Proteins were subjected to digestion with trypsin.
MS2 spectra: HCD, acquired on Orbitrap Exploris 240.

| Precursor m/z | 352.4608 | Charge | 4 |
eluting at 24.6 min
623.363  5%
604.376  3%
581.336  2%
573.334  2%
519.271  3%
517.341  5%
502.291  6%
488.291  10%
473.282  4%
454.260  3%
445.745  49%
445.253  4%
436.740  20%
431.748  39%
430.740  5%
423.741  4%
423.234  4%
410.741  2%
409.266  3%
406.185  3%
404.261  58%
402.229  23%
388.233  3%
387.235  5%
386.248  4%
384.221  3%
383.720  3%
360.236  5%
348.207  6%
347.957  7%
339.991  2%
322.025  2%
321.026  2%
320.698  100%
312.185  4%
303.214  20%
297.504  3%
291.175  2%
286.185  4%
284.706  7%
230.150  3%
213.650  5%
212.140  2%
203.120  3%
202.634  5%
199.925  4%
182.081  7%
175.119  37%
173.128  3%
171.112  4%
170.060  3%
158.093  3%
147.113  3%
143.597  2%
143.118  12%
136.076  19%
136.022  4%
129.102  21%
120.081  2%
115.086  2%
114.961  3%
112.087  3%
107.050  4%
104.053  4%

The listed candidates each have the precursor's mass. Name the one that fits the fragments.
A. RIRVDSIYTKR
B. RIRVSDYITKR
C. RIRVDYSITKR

C. b and y ions that find a matching peak: 8 for A, 9 for B and 12 for C.

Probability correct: 0.99
Marked peaks:
mz,ion
320.698,b5²⁺
404.261,y3
445.745,b7²⁺
175.119,y1
402.229,b6²⁺
436.740,b7-H2O²⁺
303.214,y2
136.076,immonium Y
347.957,p-H2O⁴⁺
502.291,b8²⁺
348.207,p-NH3⁴⁺
517.341,y4
202.634,y3²⁺
213.650,b3²⁺
623.363,b5-NH3
387.235,y3-NH3
312.185,b5-NH3²⁺
386.248,y3-H2O
286.185,y2-NH3
112.087,immonium R-NH3
158.093,y1-NH3
604.376,y5
230.150,internal-TK
384.221,y6²⁺
409.266,b3-NH3
212.140,internal-TK-H2O
143.597,y2-NH3²⁺